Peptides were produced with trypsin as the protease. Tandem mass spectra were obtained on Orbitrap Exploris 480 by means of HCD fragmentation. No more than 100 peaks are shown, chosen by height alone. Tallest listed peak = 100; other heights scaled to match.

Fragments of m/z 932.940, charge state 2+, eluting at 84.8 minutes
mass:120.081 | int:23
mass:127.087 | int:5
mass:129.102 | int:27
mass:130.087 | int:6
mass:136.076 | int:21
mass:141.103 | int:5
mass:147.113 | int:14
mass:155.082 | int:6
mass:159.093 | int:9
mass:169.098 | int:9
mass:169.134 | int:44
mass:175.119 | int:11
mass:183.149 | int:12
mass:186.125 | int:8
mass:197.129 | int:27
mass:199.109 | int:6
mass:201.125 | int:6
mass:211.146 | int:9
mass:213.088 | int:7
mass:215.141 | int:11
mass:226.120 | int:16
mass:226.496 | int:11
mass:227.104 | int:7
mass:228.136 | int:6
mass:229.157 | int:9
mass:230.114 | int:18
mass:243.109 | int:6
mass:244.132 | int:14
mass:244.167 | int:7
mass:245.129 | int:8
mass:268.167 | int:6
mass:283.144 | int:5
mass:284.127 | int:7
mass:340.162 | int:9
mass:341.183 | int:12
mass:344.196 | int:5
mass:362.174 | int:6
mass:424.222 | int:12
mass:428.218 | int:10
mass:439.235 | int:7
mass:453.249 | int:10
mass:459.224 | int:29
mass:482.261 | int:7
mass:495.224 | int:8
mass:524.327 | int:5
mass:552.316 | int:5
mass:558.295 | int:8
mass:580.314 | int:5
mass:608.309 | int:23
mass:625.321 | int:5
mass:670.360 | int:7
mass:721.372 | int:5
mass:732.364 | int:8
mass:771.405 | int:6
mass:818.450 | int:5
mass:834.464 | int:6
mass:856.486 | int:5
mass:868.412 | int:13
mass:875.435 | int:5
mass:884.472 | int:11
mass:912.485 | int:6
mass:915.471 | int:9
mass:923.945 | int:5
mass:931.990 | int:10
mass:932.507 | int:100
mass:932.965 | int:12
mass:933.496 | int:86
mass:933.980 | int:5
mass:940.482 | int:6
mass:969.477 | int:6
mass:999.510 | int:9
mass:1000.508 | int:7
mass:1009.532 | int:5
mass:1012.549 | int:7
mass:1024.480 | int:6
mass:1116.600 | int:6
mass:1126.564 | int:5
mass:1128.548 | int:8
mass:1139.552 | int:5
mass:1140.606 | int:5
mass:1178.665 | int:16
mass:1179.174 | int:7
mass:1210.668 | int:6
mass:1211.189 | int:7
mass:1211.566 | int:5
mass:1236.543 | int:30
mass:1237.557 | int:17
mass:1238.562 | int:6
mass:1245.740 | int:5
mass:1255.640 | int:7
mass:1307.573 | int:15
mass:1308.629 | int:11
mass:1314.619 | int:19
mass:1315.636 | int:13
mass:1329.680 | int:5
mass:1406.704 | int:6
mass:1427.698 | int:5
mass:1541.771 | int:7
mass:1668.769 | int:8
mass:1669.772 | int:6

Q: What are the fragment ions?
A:
ion	m/z
Imm-F	120.08
y1-H2O+	129.10
y1-NH3+	130.09
Imm-Y	136.08
y1+	147.11
a2+	169.13
b2+	197.13
int VAP	268.17
int APD	284.13
b3+	344.20
int VFD	362.17
b4+	459.22
y4+	482.26
b5+	558.30
y6+	732.36
y10+	1236.54
y11+	1307.57

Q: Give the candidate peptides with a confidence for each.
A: PVFDVAPDYESYSFTK (high, 99%)

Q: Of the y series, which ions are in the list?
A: y1, y4, y6, y10 and y11.

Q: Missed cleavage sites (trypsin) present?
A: It has none.

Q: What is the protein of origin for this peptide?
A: Elongation factor EF-1 gamma subunit (TEF4, A0ABP0D772, Sporothrix epigloea), residues 357 to 372.